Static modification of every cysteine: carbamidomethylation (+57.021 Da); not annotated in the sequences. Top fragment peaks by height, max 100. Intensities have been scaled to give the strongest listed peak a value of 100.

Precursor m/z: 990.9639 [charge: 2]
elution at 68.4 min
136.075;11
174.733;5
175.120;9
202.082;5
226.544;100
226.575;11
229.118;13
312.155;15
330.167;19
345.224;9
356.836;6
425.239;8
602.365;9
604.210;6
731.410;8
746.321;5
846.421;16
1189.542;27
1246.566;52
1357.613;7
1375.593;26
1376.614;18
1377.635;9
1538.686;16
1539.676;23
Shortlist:
  VETLYEGPMDDESAVGIR | 0.99
Elemental formula: C84H133N21O32S; Theoretical neutral mass: 1979.9146 Da; Precursor error: -0.7 ppm; Explained intensity: 56%; From protein: Elongation factor 2 (FOMPIDRAFT_1023239, S8E972); Residues the ladder does not order: V1-E2, P8-D10, S13-V15, G16-I17
Ions assigned: 1246.57 [y12] | 1189.54 [y11] | 1375.59 [y13] | 330.17 [b3] | 1538.69 [y14] | 846.42 [y8] | 312.16 [b3-H2O] | 229.12 [b2] | 136.08 [imm(Y)] | 175.12 [y1] | 345.22 [y3] | 602.37 [y6] | 731.41 [y7] | 425.24 [b4-H2O] | 1357.61 [y13-H2O]

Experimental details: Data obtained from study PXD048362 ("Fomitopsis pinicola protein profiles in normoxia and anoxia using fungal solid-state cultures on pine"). The specimen is from Fomitopsis pinicola. Digestion protease: trypsin. What were the spectra measured on? Orbitrap Exploris 480.